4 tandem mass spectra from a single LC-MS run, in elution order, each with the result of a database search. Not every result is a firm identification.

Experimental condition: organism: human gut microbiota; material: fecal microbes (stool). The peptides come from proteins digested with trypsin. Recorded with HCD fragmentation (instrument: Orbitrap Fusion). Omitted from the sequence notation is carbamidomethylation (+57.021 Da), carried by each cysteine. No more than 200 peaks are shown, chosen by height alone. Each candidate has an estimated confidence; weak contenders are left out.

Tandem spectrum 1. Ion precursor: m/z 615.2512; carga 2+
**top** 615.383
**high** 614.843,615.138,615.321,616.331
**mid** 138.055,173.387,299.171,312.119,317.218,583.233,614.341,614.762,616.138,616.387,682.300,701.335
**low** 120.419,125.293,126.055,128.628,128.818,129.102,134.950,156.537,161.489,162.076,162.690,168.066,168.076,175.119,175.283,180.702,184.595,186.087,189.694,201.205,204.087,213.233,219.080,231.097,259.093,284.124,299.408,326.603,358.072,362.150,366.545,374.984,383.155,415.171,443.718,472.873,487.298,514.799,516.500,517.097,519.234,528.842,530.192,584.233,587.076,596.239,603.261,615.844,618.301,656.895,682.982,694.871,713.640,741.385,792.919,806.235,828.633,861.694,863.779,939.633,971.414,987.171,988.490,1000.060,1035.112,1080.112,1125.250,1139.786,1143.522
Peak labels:
mz,ion
175.119,y1
231.097,a2
259.093,b2
312.119,b3-H2O
383.155,b4-H2O
415.171,y6²⁺
530.192,b5-H2O
583.233,y4
584.233,y4 iso1
682.300,y5
971.414,y8
Leading candidate: EEAAM[+15.9949]VNMM[+31.9898]R (0.45); EEAAM[+15.9949]VNM[+31.9898]MR (0.45)

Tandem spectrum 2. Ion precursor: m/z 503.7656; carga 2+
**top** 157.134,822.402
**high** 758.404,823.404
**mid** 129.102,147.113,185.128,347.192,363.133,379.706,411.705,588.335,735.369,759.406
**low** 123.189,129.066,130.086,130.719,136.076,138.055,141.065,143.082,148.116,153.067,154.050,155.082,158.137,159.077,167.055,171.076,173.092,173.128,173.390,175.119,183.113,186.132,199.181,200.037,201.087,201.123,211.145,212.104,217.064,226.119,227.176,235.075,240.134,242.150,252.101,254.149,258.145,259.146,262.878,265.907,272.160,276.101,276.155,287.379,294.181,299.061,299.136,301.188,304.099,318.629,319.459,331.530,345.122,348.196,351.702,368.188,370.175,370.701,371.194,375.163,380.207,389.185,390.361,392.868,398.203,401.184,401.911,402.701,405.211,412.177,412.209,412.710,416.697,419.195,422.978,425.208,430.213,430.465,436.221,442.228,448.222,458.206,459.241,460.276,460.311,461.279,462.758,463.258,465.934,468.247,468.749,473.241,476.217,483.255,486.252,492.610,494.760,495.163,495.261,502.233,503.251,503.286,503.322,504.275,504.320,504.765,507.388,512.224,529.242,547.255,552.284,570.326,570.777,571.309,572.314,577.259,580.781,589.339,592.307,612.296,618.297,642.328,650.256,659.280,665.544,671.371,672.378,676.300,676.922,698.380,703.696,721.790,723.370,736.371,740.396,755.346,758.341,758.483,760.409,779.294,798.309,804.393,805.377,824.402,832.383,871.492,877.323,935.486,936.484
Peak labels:
mz,ion
129.102,y1-H2O
130.086,y1-NH3
147.113,y1
148.116,y1 iso1
157.134,a2
158.137,a2 iso1
173.092,internal EA-CO
173.128,internal IS-CO
183.113,internal IS-H2O
185.128,b2
186.132,b2 iso1
201.087,internal EA
201.123,internal IS
217.064,internal SM[+15.9949]-H2O
235.075,internal SM[+15.9949]
254.149,b3-H2O
272.160,b3
276.101,internal M[+15.9949]Q
345.122,internal SM[+15.9949]Q-H2O
363.133,internal SM[+15.9949]Q
368.188,y6²⁺
379.706,y7-CH4SO²⁺
380.207,y7-CH4SO²⁺ iso1
401.184,b4-H2O
402.701,y7-H2O²⁺
411.705,y7²⁺
412.209,y7²⁺ iso1
412.710,y7²⁺ iso2
419.195,b4
442.228,internal QEAL
459.241,y8-H2O²⁺
460.276,y4
461.279,y4 iso1
468.247,y8²⁺
468.749,y8²⁺ iso1
476.217,internal ISM[+15.9949]Q
483.255,b5-CH4SO
494.760,precursor-H2O²⁺
495.261,precursor-H2O²⁺ iso1
529.242,b5-H2O
547.255,b5
570.326,y5-H2O
571.309,y5-NH3
572.314,y5-NH3 iso1
588.335,y5
589.339,y5 iso1
612.296,b6-CH4SO
671.371,y6-CH4SO
672.378,y6-CH4SO iso1
676.300,b6
735.369,y6
736.371,y6 iso1
758.404,y7-CH4SO
759.406,y7-CH4SO iso1
760.409,y7-CH4SO iso2
804.393,y7-H2O
805.377,y7-NH3
822.402,y7
823.404,y7 iso1
824.402,y7 iso2
871.492,y8-CH4SO
935.486,y8
936.484,y8 iso1
Leading candidate: AISM[+15.9949]QEALK (0.99)

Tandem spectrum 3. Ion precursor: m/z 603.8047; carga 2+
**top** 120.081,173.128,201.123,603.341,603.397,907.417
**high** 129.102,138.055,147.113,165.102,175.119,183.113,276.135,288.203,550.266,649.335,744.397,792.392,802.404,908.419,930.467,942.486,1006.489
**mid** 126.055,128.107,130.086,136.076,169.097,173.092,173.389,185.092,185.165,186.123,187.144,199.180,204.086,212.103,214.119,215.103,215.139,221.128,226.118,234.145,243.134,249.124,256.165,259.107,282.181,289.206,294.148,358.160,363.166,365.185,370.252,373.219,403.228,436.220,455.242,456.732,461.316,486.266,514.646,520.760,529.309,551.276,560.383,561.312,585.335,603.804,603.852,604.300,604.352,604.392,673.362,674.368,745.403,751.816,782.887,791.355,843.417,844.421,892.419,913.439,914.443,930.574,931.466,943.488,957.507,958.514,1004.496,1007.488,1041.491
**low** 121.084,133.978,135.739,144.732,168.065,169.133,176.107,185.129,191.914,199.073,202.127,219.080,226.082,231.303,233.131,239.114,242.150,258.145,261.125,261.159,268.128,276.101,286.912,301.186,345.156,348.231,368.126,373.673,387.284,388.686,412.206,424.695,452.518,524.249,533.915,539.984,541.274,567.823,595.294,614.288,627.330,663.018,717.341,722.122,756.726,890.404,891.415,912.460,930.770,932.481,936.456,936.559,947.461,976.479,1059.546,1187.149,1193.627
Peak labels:
mz,ion
129.102,y1-H2O
130.086,y1-NH3
147.113,y1
173.128,a2
183.113,b2-H2O
201.123,b2
202.127,b2 iso1
282.181,b3-H2O
294.148,y2
301.186,y3-CH4SO
358.160,internal VDE[+14.0157]
365.185,y3
436.220,y4
486.266,y5-CH4SO
550.266,y5
585.335,y6-CH4SO
595.294,precursor-NH3²⁺
603.804,precursor²⁺
649.335,y6
792.392,y7
843.417,y8-CH4SO
844.421,y8-CH4SO iso1
907.417,y8
908.419,y8 iso1
942.486,y9-CH4SO
943.488,y9-CH4SO iso1
1006.489,y9
1007.488,y9 iso1
Leading candidate: VTVDE[+14.0157]VNAAM[+15.9949]K (0.85)

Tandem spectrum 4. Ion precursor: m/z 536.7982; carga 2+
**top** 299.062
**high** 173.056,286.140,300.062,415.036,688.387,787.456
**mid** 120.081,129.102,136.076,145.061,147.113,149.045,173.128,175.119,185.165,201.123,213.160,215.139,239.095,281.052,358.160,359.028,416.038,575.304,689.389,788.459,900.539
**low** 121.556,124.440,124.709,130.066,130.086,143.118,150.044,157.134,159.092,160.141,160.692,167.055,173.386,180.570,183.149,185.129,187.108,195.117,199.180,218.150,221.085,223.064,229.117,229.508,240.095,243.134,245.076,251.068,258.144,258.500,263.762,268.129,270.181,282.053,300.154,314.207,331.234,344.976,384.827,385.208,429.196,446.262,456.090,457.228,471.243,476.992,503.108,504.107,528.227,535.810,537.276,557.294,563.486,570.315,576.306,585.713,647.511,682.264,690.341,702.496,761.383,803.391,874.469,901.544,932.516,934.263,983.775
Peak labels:
mz,ion
129.102,y1-H2O
130.086,y1-NH3
145.061,a1
147.113,y1
173.056,b1
201.123,y2-NH3
218.150,y2
258.144,a2
268.129,b2-H2O
286.140,b2
300.154,internal DIA
314.207,y3-NH3
331.234,y3
358.160,internal LED
385.208,b3
429.196,internal EDIA
446.262,y4
457.228,internal VLED
471.243,internal LEDI
557.294,y5-H2O
575.304,y5
576.306,y5 iso1
688.387,y6
689.389,y6 iso1
787.456,y7
788.459,y7 iso1
900.539,y8
901.544,y8 iso1
Leading candidate: [+43.0058]-EIVLEDIAK (0.90)